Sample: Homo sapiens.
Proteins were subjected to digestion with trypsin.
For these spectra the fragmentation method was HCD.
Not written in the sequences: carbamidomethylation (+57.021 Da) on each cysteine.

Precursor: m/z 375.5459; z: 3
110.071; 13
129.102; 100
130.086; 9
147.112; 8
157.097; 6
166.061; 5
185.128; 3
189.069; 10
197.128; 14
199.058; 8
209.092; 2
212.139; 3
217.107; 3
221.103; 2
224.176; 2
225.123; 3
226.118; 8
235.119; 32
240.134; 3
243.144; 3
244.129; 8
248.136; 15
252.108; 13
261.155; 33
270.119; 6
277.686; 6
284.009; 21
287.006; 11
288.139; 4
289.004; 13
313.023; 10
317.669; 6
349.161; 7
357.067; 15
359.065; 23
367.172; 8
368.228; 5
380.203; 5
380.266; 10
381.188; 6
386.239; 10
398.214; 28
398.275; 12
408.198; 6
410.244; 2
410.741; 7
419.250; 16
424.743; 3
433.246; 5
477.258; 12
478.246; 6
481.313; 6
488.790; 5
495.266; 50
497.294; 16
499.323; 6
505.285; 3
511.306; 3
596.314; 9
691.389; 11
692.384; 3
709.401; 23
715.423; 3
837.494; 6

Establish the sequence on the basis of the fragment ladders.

Precursor at m/z 375.5459 and 3+, hence neutral mass 1123.616 Da.

y series, C-terminal residue first, counted from water plus a proton (19.018):
y1 147.112: +128.094 = K
y2 261.155: +114.043 = N
y3 398.214: +137.059 = H
y4 495.266: +97.052 = P
y5 596.314: +101.048 = T
y6 709.401: +113.087 = L/I
y7 837.494: +128.093 = K
Mass difference, last y ion to MH+: 287.13 = a mass that would fit M + R, or T + W

Reading the b ions from the N-terminus, with a proton (1.007) as the start:
b2 189.069: +188.062 = a mass that would fit G + M, or S + T
b3 288.139: +99.070 = V

So far the sequence reads <gap 188.062>VKLTPHNK, with masses in place of the unread parts. L stands for leucine or isoleucine, which have the same mass.

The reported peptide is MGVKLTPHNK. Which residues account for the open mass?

MG accounts for the 188.062 gap (calc. 188.062).
Its calculated mass is 1123.617 Da, and the precursor gives 1123.616.

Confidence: 99%
Fragment assignments: y1 (147.112); y2 (261.155); y3 (398.214); y4 (495.266); y4++ (248.136); y5 (596.314); y6 (709.401); y7 (837.494); y7++ (419.250); y9++ (497.294); b2 (189.069); b3 (288.139); y1-H2O (129.102); y1-NH3 (130.086); y2-H2O (243.144); y2-NH3 (244.129); y3-H2O (380.203); y3-NH3 (381.188); y4-H2O (477.258); y6-H2O (691.389); y7-H2O++ (410.244); y7-NH3++ (410.741); b5-H2O (511.306); internal GV (157.097); internal PH (235.119); internal HN (252.108); internal PHN (349.161); internal GVKL (398.275); immonium H (110.071)